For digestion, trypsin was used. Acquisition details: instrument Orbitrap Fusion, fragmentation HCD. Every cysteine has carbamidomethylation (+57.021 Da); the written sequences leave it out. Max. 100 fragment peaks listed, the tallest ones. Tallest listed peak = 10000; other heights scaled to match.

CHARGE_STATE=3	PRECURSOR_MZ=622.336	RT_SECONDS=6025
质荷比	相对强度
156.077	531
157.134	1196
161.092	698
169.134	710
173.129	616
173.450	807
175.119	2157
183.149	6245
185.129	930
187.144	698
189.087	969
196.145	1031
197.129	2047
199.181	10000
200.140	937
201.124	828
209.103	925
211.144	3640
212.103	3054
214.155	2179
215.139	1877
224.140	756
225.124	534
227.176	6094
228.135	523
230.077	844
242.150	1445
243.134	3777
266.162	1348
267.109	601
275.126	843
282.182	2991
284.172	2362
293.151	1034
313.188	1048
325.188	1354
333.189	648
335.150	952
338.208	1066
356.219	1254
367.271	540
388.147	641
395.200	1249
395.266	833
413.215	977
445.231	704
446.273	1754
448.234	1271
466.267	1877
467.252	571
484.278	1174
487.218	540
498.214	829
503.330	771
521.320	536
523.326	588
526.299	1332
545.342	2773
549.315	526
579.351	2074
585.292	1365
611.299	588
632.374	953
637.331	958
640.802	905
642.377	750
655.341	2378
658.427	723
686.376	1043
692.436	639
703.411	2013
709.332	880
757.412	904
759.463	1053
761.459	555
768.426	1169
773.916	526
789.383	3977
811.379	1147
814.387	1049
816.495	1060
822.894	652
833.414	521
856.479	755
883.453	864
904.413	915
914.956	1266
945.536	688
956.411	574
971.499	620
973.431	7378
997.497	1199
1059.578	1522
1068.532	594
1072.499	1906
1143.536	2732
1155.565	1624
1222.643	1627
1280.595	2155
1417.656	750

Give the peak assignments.
214.16 a2+, 224.14 b2-H2O+, 225.12 b2-NH3+, 242.15 b2+, 266.16 y2-H2O+, 284.17 y2+, 338.21 b3-NH3+, 395.20 y3-H2O+, 413.22 y3+, 466.27 b4-H2O+, 467.25 b4-NH3+, 484.28 b4+, 526.30 y4+, 579.35 b5-H2O+, 637.33 y5-H2O+, 655.34 y5+, 692.44 b6-H2O+, 768.43 y6+, 883.45 y7+, 997.50 y8+, 1068.53 y9+, 1155.57 y10+

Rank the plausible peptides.
QILELLSANDIEIEHK
Match confidence: fairly confident
Next best: none close

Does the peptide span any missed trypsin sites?
The peptide contains none.